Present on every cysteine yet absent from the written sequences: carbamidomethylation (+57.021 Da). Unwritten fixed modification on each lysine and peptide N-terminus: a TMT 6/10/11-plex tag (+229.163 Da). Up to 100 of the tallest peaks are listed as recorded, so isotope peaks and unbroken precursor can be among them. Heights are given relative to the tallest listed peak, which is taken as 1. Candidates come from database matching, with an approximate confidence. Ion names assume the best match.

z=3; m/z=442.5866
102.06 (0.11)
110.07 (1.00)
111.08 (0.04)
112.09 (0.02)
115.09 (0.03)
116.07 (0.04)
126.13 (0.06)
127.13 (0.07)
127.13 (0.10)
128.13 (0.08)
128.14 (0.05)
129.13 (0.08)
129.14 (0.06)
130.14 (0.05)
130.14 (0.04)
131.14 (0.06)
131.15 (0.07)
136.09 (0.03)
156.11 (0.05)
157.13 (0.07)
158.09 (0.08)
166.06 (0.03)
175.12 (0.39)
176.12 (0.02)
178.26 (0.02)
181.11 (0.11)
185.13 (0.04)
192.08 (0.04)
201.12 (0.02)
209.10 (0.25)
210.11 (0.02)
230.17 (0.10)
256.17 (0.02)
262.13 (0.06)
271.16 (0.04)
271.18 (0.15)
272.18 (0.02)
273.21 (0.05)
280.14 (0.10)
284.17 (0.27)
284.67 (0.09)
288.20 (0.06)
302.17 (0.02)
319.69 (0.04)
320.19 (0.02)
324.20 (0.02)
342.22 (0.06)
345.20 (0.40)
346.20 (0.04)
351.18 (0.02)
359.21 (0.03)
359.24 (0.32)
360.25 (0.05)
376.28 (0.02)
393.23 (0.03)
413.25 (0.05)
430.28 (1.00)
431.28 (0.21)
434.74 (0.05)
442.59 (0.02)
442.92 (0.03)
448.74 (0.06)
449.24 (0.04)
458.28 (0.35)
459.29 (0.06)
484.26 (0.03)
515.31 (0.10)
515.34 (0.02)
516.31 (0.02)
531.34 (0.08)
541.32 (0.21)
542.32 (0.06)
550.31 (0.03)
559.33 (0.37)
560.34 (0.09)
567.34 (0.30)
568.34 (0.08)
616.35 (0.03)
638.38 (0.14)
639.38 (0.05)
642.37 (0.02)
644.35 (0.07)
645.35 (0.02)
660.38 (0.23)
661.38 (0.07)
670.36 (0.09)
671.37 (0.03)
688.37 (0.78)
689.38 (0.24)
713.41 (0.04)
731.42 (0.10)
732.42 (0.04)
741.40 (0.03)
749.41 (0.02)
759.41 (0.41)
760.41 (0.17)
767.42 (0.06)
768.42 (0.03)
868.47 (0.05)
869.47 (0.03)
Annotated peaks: 102.06 is immonium E | 110.07 is immonium H | 111.08 is immonium H M+1 | 112.09 is immonium R-NH3 | 126.13 is tag reporter | 127.13 is tag reporter | 127.13 is tag reporter | 128.13 is tag reporter | 128.14 is tag reporter | 129.13 is tag reporter | 129.14 is tag reporter | 130.14 is tag reporter | 130.14 is tag reporter | 131.14 is tag reporter | 131.15 is tag reporter | 157.13 is int AI-CO | 158.09 is y1-NH3 | 175.12 is y1 | 176.12 is y1 M+1 | 181.11 is int AH-CO | 185.13 is int AI | 209.10 is int AH | 210.11 is int AH M+1 | 230.17 is tag ion | 256.17 is int AAI | 271.18 is y2-NH3 | 272.18 is y2-NH3 M+1 | 280.14 is int AHA | 284.17 is y5++ | 284.67 is y5++ M+1 | 288.20 is y2 | 319.69 is y6++ | 320.19 is y6++ M+1 | 342.22 is y3-NH3 | 345.20 is b1 | 346.20 is b1 M+1 | 351.18 is int AHAA | 359.24 is y3 | 360.25 is y3 M+1 | 393.23 is int HAAI | 413.25 is y4-NH3 | 430.28 is y4 | 431.28 is y4 M+1 | 434.74 is y8++ | 442.59 is p+++ | 442.92 is p+++ M+1 | 448.74 is b6++ | 449.24 is b6++ M+1 | 458.28 is b2 | 459.29 is b2 M+1 | 484.26 is b7++ | 531.34 is a3 | 541.32 is b3-H2O | 542.32 is b3-H2O M+1 | 550.31 is y5-NH3 | 559.33 is b3 | 560.34 is b3 M+1 | 567.34 is y5 | 568.34 is y5 M+1 | 638.38 is y6 | 639.38 is y6 M+1 | 660.38 is a4 | 661.38 is a4 M+1 | 670.36 is b4-H2O | 671.37 is b4-H2O M+1 | 688.37 is b4 | 689.38 is b4 M+1 | 731.42 is a5 | 732.42 is a5 M+1 | 741.40 is b5-H2O | 749.41 is y7-H2O | 759.41 is b5 | 760.41 is b5 M+1 | 767.42 is y7 | 768.42 is y7 M+1 | 868.47 is y8 | 869.47 is y8 M+1
Possible identities:
  DLTEAHAAIR - very high
Calculated mass: 1324.7302 Da | Precursor mass error: +5.8 ppm | Share of listed intensity explained: 93% | Cleavages seen: 9 of 9 | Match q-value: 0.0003 | Protein's organism: Desulfitobacterium hafniense | Specificity: one end was not made by the enzyme | Order not fixed by the main ion series: none

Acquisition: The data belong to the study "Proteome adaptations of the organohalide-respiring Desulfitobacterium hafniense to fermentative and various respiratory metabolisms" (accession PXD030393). This one is from Desulfitobacterium hafniense DCB-2. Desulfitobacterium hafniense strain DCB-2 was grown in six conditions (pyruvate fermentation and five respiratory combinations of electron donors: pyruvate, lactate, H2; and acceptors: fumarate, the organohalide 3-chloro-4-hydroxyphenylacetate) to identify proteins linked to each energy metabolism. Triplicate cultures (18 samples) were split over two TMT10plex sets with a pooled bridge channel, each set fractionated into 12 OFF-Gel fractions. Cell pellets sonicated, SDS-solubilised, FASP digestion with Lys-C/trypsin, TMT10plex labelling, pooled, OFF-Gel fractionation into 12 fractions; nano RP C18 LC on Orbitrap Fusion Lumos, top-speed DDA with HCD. The sample: strain: DCB-2; material: cells; extract: OFF-Gel peptide fraction; fraction: 05. Proteins were cut into peptides with trypsin. The measurements used Orbitrap Fusion Lumos as the mass spectrometer and HCD for fragmentation.